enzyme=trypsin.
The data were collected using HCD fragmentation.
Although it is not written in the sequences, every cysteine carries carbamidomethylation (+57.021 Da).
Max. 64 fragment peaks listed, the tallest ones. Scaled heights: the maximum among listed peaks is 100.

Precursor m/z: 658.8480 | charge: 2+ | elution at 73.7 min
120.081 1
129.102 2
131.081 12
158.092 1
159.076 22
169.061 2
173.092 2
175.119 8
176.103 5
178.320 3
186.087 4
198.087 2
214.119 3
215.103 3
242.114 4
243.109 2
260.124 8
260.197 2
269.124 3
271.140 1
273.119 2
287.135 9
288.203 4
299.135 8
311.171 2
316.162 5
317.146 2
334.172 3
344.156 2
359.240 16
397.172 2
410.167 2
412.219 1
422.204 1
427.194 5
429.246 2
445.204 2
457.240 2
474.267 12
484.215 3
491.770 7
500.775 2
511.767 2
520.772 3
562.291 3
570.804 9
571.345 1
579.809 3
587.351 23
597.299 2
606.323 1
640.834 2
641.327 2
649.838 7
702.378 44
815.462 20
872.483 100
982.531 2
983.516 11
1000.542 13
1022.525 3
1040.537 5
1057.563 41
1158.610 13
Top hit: SATGQGLDLDALR
How sure: 0.65
Not ruled out: SATGQGLDLDAIR (confidence 0.25)
Fragment annotation under the best match: 131.08 -> a2, 158.09 -> y1-17, 159.08 -> b2, 173.09 -> internal-AT, 175.12 -> y1, 186.09 -> internal-GQ, 242.11 -> b3-18, 243.11 -> internal-GQG, 260.12 -> b3, 269.12 -> internal-TGQ-18, 287.14 -> internal-TGQ, 288.20 -> y2, 299.14 -> b4-18, 317.15 -> b4, 344.16 -> internal-TGQG, 359.24 -> y3, 427.19 -> b5-18, 445.20 -> b5, 457.24 -> y4-17, 474.27 -> y4, 484.22 -> b6-18, 491.77 -> y9-18^2+, 500.78 -> y9^2+, 520.77 -> y10-17^2+, 570.80 -> y11-18^2+, 579.81 -> y11^2+, 587.35 -> y5, 597.30 -> b7-18, 606.32 -> y12-18^2+, 649.84 -> prec-18^2+, 702.38 -> y6, 815.46 -> y7, 872.48 -> y8, 982.53 -> y9-18, 983.52 -> y9-17, 1000.54 -> y9, 1040.54 -> y10-17, 1057.56 -> y10, 1158.61 -> y11